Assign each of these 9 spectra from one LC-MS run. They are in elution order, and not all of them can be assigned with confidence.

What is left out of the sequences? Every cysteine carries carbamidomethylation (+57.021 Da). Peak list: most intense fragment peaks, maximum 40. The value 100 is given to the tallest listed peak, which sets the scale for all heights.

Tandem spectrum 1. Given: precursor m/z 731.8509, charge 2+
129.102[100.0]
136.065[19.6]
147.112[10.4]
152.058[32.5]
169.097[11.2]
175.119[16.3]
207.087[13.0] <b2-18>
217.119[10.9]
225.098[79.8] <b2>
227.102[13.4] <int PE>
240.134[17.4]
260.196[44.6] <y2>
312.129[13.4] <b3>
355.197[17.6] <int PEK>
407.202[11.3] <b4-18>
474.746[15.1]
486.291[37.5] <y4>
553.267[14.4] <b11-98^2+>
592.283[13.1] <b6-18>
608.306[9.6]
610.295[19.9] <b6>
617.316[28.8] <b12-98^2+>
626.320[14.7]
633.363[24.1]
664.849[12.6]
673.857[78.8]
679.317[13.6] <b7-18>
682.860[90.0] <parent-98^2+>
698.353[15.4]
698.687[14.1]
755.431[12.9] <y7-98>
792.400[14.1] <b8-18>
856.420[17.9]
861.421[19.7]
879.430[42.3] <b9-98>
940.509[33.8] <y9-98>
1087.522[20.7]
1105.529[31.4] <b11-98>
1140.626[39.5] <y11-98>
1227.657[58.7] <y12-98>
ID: HSSLGQSLS[Phospho]PEKI, probability 65% / HSSLGQS[Phospho]LSPEKI, probability 35%
Source protein: Retroelement silencing factor 1 (RESF1, Q9HCM1); Location: 1350-1362; Taxon: Homo sapiens

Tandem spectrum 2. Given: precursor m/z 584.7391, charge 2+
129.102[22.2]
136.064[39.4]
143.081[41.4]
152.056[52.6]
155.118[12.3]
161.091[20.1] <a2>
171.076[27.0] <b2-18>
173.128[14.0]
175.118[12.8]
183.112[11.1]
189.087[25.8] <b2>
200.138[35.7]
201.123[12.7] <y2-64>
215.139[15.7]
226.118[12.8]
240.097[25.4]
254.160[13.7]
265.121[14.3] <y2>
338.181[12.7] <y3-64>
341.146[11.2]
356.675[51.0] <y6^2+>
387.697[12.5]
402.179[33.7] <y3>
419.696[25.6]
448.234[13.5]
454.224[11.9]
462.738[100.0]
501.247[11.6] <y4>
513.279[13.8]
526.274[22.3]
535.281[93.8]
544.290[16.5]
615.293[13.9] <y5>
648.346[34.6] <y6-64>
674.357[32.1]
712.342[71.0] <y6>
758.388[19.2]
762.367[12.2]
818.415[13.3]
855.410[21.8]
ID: STS[Phospho]TPNVHM[Oxidation]V, probability 55% / STST[Phospho]PNVHM[Oxidation]V, probability 25% / ST[Phospho]STPNVHM[Oxidation]V, probability 10% / S[Phospho]TSTPNVHM[Oxidation]V, probability 10%

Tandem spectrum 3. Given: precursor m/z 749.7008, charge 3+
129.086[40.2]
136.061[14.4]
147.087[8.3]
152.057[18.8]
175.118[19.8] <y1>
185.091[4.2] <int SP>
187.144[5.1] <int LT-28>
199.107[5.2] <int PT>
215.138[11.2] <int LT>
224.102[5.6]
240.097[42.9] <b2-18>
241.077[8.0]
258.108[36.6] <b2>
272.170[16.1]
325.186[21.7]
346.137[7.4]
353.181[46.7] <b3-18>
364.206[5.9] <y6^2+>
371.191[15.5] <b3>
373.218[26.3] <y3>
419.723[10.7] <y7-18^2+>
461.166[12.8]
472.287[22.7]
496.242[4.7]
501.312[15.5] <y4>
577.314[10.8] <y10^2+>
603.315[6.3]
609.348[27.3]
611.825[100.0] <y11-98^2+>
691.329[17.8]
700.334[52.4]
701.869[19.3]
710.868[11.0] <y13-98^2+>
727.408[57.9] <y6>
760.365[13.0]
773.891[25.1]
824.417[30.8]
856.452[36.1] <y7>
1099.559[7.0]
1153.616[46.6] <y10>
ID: EQLLTGSPTS[Phospho]PTVEPEKPTR, probability 90%
Precursor error: -1.2 ppm; Intensity explained: 57%; Source protein: (E3-independent) E2 ubiquitin-conjugating enzyme (UBE2O, Q9C0C9); Location: 830-849; Taxon: Homo sapiens; Stretches of unproven order: E1-Q2, L4-S10, P11-V13, P15-E16, P18-T19

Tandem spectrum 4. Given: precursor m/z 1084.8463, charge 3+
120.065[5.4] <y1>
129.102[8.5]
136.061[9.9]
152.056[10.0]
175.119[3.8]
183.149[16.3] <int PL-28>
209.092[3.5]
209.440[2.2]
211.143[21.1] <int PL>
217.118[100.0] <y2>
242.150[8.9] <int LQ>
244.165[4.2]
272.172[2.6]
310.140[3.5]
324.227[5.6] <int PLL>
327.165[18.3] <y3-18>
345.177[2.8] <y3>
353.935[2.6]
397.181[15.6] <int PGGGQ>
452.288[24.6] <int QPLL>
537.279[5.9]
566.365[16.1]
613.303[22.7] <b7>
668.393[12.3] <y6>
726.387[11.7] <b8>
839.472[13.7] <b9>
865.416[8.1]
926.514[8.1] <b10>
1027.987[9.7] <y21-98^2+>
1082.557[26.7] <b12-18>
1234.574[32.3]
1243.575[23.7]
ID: RGAAAADLLSSSPESQHGGTQS[Phospho]PGGGQPLLQPT, probability 35% / RGAAAADLLSSS[Phospho]PESQHGGTQSPGGGQPLLQPT, probability 35% / RGAAAADLLSS[Phospho]SPESQHGGTQSPGGGQPLLQPT, probability 5% / something else, probability 25%

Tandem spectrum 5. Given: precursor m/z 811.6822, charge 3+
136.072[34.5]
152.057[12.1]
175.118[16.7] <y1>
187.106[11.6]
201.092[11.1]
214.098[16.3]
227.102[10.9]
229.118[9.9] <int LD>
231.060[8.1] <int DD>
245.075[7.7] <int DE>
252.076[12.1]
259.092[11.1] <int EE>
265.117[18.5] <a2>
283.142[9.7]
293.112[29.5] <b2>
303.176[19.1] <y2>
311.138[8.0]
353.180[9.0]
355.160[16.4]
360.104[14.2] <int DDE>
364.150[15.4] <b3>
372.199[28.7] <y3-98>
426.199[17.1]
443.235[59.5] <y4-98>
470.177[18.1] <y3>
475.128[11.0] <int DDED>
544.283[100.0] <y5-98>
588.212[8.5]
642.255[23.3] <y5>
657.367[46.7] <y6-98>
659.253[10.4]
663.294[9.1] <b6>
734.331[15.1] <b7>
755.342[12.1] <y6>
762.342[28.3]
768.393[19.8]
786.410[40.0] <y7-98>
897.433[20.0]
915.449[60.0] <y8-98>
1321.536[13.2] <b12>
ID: YEAEGLALDDEDVEELTAS[Phospho]QR, probability 99%
Precursor error: -0.8 ppm; Intensity explained: 70%; Source protein: DNA replication licensing factor MCM2 (MCM2, P49736); Location: 90-110; Taxon: Homo sapiens; Stretches of unproven order: Y1-E2, E4-L6, L8-D12, V13-E15, T17-A18

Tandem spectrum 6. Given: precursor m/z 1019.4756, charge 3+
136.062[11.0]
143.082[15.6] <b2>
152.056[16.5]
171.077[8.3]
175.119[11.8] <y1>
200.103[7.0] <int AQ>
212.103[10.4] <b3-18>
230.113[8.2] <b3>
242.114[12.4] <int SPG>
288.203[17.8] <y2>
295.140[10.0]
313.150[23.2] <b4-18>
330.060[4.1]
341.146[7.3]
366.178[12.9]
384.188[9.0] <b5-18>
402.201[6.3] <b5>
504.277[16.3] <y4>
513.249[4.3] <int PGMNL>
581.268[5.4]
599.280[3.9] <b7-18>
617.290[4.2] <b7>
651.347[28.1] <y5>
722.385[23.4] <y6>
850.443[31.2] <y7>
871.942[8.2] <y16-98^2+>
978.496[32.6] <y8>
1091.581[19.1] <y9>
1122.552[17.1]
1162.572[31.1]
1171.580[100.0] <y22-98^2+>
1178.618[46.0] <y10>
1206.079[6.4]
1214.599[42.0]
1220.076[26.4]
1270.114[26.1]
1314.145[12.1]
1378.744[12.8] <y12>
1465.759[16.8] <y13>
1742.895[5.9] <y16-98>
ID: AASTAQSPGMNLSHS[Phospho]ASSLSLQQAFSELR, probability 85% / AASTAQSPGMNLSHSAS[Phospho]SLSLQQAFSELR, probability 5% / AASTAQSPGMNLS[Phospho]HSASSLSLQQAFSELR, probability 5%
Precursor error: -0.7 ppm; Intensity explained: 67%; Source protein: Serine/threonine-protein kinase WNK1 (WNK1, Q9H4A3); Location: 1283-1311; Taxon: Homo sapiens; Stretches of unproven order: T4-A5, Q6-S7, P8-A16, S18-L19, S26-E27

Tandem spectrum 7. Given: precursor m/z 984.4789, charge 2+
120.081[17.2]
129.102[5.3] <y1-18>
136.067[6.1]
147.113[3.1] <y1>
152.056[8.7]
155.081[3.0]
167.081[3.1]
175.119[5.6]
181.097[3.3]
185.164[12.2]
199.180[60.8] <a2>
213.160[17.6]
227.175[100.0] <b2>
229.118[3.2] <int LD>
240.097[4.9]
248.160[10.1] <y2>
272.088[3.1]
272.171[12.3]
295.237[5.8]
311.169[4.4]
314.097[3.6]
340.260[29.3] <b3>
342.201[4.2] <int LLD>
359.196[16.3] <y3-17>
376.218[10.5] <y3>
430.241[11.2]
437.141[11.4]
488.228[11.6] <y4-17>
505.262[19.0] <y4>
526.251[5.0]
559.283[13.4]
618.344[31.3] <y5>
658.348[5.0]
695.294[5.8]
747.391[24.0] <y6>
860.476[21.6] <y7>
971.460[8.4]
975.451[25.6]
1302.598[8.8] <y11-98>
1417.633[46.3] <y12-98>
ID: ILLLDS[Phospho]DEELELEQTK, probability 99%
Precursor error: +2.3 ppm; Intensity explained: 67%; Source protein: Structure-specific endonuclease subunit SLX4 (SLX4, Q8IY92); Location: 1152-1167; Taxon: Homo sapiens; Stretches of unproven order: L4-E9

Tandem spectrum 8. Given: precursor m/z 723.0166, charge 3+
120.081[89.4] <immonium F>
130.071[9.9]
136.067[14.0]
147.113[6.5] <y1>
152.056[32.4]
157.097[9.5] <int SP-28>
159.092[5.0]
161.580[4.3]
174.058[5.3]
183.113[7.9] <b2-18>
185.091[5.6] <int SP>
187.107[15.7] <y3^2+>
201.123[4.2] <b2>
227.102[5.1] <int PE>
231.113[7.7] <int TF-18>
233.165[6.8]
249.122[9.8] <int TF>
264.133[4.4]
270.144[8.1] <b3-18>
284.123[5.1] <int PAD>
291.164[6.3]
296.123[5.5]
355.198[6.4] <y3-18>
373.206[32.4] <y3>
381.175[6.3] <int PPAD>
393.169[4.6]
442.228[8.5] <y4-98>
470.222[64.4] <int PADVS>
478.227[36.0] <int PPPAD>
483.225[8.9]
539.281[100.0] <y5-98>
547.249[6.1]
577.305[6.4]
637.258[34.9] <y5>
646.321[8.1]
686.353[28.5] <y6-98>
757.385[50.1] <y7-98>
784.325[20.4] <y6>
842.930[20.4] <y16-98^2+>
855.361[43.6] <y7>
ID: LSSPPPADVSTFLAFPS[Phospho]PEK, probability 90%
Precursor error: -0.3 ppm; Intensity explained: 83%; Source protein: Ran GTPase-activating protein 1 (RANGAP1, P46060); Location: 426-445; Taxon: Homo sapiens; Stretches of unproven order: L1-S2, S3-L13, P16-S17, P18-E19

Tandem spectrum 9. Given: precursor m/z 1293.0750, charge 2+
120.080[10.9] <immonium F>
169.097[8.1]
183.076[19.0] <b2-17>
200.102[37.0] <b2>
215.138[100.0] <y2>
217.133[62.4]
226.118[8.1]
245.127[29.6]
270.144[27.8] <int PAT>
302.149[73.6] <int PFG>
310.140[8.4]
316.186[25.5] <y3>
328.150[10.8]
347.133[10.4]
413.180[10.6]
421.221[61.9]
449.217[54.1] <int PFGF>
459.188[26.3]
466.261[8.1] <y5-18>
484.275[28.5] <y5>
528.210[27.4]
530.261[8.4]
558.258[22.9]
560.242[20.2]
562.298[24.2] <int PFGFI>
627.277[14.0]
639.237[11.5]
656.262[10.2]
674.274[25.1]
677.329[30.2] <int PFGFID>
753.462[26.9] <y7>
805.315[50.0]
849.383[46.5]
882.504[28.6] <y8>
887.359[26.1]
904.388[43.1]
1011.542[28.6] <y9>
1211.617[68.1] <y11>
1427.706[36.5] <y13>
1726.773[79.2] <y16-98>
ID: AQPFGFIDS[Phospho]DTDAEEERIPATPV, probability 85% / something else, probability 15%
Precursor error: -0.6 ppm; Intensity explained: 57%; Source protein: Mediator of DNA damage checkpoint protein 1 (MDC1, Q14676); Location: 321-343; Taxon: Homo sapiens; Stretches of unproven order: A1-Q2, P3-D10, T11-D12, A13-E14, R17-I18, P19-A20, P22-V23

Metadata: Species sampled: Homo sapiens. Urea lysis, trypsin digestion, Oasis HLB desalting, TiO2 phosphopeptide enrichment; LC-MS/MS on Dionex UltiMate 3000 with Q Exactive Plus, 60 min gradient, data-dependent HCD acquisition. The sample: material: cancer cell line. Enzymatic digestion was performed using trypsin. Acquisition instrument: Q Exactive Plus.